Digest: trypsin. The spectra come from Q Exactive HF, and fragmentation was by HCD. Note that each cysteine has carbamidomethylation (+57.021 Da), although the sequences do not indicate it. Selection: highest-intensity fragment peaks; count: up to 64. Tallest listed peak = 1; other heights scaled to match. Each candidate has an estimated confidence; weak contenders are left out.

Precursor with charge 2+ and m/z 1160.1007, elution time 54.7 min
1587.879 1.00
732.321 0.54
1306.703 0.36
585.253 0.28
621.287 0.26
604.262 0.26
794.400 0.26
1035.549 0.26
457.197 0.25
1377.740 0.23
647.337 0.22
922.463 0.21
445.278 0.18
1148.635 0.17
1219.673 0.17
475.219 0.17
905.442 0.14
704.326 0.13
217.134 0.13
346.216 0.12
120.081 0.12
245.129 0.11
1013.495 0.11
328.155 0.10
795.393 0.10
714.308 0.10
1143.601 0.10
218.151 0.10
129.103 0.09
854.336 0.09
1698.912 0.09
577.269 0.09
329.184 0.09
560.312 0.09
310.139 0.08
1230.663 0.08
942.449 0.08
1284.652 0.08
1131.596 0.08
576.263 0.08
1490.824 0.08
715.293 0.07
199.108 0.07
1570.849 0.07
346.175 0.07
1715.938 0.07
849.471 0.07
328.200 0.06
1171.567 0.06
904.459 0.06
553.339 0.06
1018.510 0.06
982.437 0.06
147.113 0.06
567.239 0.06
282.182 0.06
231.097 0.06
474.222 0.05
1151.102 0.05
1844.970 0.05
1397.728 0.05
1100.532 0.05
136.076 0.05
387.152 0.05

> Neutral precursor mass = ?
First m/z − 1.00728, then × 2: 2318.187 Da.

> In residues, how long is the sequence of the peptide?
Residues: 21.

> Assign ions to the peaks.
147.113 y1 +K, 218.151 y2 +A, 445.278 y4 +VQ, 647.337 y6 +SD, 794.400 y7 +F, 922.463 y8 +Q, 1035.549 y9 +L, 1148.635 y10 +L, 1219.673 y11 +A, 1306.703 y12 +S, 1377.740 y13 +A, 1490.824 y14 +L, 1587.879 y15 +P, 1715.938 y16 +Q, 1844.970 y17 +E, 245.129 b2 +FP, 346.175 b3 +T, 475.219 b4 +E, 604.262 b5 +E, 732.321 b6 +Q, 942.449 b8 +PL, 1013.495 b9 +A, 1100.532 b10 +S, 1171.567 b11 +A, 1284.652 b12 +L, 1397.728 b13 +L, 129.103 y1-18, 328.200 y3-18, 329.184 y3-17, 904.459 y8-18, 905.442 y8-17, 1131.596 y10-17, 1570.849 y15-17, 1698.912 y16-17, 849.471 y16-18^2, 714.308 b6-18, 715.293 b6-17, 217.134 a2, 576.263 a5, 704.326 a6, 1151.102 prec-18^2, 199.108 int(PT), 231.097 int(TE), 282.182 int(PLA), 387.152 int(EEQ), 457.197 int(PTEE), 553.339 int(PLASAL), 585.253 int(PTEEQ), 120.081 imm. F

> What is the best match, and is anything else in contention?
FPTEEQPLASALLQFSDVQAK - 99%

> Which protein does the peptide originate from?
Protein GVP36 (GVP36, P40531), residues 153 to 173.

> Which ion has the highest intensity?
That peak, m/z 1587.879, is y15: the last 15 residues (PLASALLQFSDVQAK), charge 1+.